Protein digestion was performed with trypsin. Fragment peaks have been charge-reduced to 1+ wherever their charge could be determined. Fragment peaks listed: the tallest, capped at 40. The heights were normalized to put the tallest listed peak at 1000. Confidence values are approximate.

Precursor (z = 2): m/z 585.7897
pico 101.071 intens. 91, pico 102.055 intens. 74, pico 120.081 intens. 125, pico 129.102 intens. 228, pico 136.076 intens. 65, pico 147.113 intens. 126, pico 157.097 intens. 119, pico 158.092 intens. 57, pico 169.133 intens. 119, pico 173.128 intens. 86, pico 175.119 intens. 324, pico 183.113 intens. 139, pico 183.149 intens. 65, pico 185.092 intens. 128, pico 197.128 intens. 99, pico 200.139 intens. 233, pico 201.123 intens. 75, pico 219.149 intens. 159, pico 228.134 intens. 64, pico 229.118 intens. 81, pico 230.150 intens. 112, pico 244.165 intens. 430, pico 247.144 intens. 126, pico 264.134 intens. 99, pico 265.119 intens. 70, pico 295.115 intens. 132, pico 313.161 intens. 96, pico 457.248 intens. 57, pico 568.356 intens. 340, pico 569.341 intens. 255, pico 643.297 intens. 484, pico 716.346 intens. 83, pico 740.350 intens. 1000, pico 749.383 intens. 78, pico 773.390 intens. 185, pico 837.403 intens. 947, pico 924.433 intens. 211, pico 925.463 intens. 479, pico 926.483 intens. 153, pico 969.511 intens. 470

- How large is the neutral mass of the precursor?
  With 1.00728 as the proton mass, (m/z − 1.00728) × 2 = 1169.565 Da.

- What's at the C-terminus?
  Arginine (R)

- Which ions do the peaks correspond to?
  175.12 (y_1 +R), 643.30 (y_5), 740.35 (y_6 +P), 837.40 (y_7 +P), 924.43 (y_8 +S), 247.14 (b_2 +VF), 158.09 (y_1-NH3), 219.15 (a_2), 157.10 (internal SP-CO), 185.09 (internal SP), 120.08 (imm. F)

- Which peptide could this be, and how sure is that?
  VFSPPPPNC[Carbamidomethyl]R - 99%

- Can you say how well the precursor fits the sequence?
  m/z calculated: 585.7899. Resulting error: -0.3 ppm.